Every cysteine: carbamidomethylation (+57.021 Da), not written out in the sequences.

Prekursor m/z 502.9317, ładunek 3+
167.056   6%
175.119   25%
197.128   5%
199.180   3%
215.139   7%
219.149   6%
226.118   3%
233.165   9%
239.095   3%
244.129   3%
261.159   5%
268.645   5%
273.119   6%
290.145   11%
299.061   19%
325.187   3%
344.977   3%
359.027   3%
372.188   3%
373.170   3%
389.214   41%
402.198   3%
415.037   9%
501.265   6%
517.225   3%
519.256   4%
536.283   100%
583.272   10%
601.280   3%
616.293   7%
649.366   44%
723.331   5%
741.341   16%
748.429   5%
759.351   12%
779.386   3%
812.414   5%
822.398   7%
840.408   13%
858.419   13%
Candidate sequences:
1. ELDKDTGVIFVDR (99%)
PTMs: none; Calculated mass: 1505.7726 Da; Precursor error: +0.5 ppm; Explained intensity: 78%; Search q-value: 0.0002; Order not shown by the fragments: E1-D5, T6-G7
Annotated peaks: 175.12 [y1], 290.15 [y2], 389.21 [y3], 536.28 [y4], 268.65 [y4^2], 649.37 [y5], 325.19 [y5^2], 748.43 [y6], 601.28 [b5], 759.35 [b7], 858.42 [b8], 273.12 [y2-NH3], 372.19 [y3-NH3], 519.26 [y4-NH3], 583.27 [b5-H2O], 741.34 [b7-H2O], 840.41 [b8-H2O], 215.14 [a2], 233.17 [int. IF-CO], 244.13 [int. DK], 261.16 [int. IF], 373.17 [int. DTGV], 402.20 [int. KDTG]

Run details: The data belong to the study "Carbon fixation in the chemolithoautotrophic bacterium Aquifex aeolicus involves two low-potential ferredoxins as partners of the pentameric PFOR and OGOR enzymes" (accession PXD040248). In terms of species, the sample is from Aquifex aeolicus. Cells lysed, total soluble and membrane proteins solubilised in 5% SDS, trypsin digested on S-Trap micro columns; nano-LC C18 (EASY-spray) on Q Exactive Plus, top-10 data-dependent acquisition, Proteome Discoverer/Sequest search. Sample conditions: strain: VF5; material: cells; medium: SME mineral medium with thiosulfate under H2/CO2; time: late exponential phase; extract: total protein extract (5% SDS), S-Trap digestion. The enzyme used for digestion was trypsin. The data were collected using HCD fragmentation.